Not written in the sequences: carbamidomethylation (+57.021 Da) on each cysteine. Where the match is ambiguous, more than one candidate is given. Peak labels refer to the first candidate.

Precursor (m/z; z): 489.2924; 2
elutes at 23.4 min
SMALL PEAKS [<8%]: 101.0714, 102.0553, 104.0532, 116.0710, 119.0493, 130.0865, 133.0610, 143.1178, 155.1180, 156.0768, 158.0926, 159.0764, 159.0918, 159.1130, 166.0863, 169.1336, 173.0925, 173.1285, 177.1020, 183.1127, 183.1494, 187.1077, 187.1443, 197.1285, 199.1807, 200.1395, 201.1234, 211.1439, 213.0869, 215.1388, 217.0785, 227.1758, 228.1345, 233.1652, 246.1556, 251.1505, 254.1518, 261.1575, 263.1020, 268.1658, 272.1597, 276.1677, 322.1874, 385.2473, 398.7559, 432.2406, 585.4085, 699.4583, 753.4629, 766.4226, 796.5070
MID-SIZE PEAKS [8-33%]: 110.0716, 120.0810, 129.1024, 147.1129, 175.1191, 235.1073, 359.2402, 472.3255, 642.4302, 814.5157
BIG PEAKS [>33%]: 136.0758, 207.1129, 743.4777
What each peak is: y(1) at 175.1191, y(2) at 246.1556, y(3) at 359.2402, y(4) at 472.3255, y(5) at 585.4085, y(6) at 642.4302, y(7) at 743.4777, y(8) at 814.5157, b(2) at 235.1073, y(1)-NH3 at 158.0926, y(8)-H2O at 796.5070, y(8)-H2O++ at 398.7559, a(2) at 207.1129, TG internal at 159.0764, AT internal at 173.0925, LL-CO internal at 199.1807, LL internal at 227.1758, TGL-H2O internal at 254.1518, TGL internal at 272.1597, TGLL internal at 385.2473, immonium Y at 136.0758
Likeliest peptide: YATGLLIAR [secure]
Chemical formula: C45H76N12O12
Share of listed intensity explained: 57%
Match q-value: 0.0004
Specificity: one end was not made by the enzyme
Residues whose order the peaks leave open: none

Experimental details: The sample is from Saccharomyces cerevisiae. Recorded for this sample: material: affinity-purified protein complexes from cell lysate; medium: YPD rich medium; time: grown to OD600 1.0; extract: anti-FLAG or IgG bead affinity purification, on-bead trypsin digest. Proteins were cut into peptides with trypsin. Spectra from Q Exactive HF, fragmentation method HCD.